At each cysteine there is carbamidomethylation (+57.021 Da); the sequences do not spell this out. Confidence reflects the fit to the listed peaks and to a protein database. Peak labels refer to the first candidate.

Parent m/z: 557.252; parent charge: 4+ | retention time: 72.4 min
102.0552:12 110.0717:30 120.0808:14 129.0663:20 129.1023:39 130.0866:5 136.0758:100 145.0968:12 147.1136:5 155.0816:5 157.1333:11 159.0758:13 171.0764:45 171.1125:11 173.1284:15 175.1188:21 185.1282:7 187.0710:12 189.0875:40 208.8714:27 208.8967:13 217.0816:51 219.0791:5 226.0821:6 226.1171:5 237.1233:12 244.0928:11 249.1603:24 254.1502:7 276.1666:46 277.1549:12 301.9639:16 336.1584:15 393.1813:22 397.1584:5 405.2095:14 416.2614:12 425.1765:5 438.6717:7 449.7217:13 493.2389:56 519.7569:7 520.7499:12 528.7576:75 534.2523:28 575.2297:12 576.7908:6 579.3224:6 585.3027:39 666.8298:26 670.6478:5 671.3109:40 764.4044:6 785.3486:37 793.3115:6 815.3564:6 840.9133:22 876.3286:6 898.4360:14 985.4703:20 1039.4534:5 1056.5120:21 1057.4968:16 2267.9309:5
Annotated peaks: 175.1188 = y1 | 276.1666 = y2 | 405.2095 = y3 | 534.2523 = y4 | 671.3109 = y5 | 336.1584 = y5²⁺ | 785.3486 = y6 | 393.1813 = y6²⁺ | 898.4360 = y7 | 449.7217 = y7²⁺ | 985.4703 = y8 | 493.2389 = y8²⁺ | 1056.5120 = y9 | 528.7576 = y9²⁺ | 585.3027 = y10²⁺ | 666.8298 = y11²⁺ | 670.6478 = y17³⁺ | 217.0816 = b2 | 575.2297 = b5 | 793.3115 = b7 | 397.1584 = b7²⁺ | 519.7569 = y9-H2O²⁺ | 576.7908 = y10-NH3²⁺ | 438.6717 = b8-H2O²⁺ | 189.0875 = a2 | 157.1333 = internal LA-CO | 159.0758 = internal AS | 185.1282 = internal LA | 219.0791 = internal M[Oxidation]A | 249.1603 = internal YL-CO | 277.1549 = internal YL | 102.0552 = imm. E | 110.0717 = imm. H | 136.0758 = imm. Y
Peptide candidates:
1. TDDDKM[Oxidation]ATYLASLNHEETR, 0.90
Elemental formula: C91H144N26O37S; Explained intensity: 69%; Bond coverage: 14 of 18; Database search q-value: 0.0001; Precursor neutral mass: 2224.979 Da

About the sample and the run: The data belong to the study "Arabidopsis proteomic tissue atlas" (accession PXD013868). In terms of species, the sample is from Arabidopsis thaliana. Recorded for this sample: strain: Columbia-0; genotype: wild type. The enzyme used for digestion was trypsin. The instrument in this experiment was Q Exactive HF; ions were fragmented by HCD.